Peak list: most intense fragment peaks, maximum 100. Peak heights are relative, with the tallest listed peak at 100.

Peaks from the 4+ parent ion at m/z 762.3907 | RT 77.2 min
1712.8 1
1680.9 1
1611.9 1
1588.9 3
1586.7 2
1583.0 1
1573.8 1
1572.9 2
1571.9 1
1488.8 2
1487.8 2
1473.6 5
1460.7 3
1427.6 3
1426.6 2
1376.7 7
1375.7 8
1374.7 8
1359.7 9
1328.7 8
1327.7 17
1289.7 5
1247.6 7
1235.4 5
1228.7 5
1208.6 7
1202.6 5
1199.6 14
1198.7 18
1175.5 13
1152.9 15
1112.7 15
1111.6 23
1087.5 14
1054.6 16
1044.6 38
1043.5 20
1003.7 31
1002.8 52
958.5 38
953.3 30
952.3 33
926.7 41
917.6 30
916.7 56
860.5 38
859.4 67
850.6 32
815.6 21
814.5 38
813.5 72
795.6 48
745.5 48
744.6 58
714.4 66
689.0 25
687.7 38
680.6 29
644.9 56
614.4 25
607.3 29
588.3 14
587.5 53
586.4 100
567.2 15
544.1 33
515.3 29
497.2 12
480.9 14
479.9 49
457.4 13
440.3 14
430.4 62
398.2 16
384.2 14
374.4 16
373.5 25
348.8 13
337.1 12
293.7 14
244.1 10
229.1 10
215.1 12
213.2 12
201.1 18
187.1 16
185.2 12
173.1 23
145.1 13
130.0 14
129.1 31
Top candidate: TAKDVVENGETADQTLSLMEQLRGEALK, almost certain, 99%
Modified residues: none; Mass error: +1.6 ppm; Source protein: Glutamine--tRNA ligase (QARS1, P47897); Taxon: Homo sapiens; Residues whose order the peaks leave open: K3-V5, N8-T11, S17-K28
Assigned peaks: 129.1 [y1-H2O] | 145.1 [a2] | 173.1 [b2] | 398.2 [b4-H2O] | 497.2 [b5-H2O] | 515.3 [b5] | 614.4 [b6] | 744.6 [y13++] | 859.4 [y15++] | 916.7 [y16++] | 952.3 [y17++] | 1002.8 [y18++ or b19++] | 1043.5 [y9 or b10] | 1152.9 [y21++] | 1198.7 [b12-NH3] | 1199.6 [b12-NH3 isotope] | 1374.7 [y12] | 1375.7 [y12 isotope] | 1473.6 [y27++] | 1487.8 [y13] | 1488.8 [y13 isotope] | 1588.9 [y14]

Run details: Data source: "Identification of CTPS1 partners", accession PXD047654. organism=Homo sapiens. The protein sample was treated with trypsin for digestion. Fragmentation by HCD; spectra measured on Orbitrap Fusion. Low-resolution MS/MS; allow 0.5 m/z on fragment masses.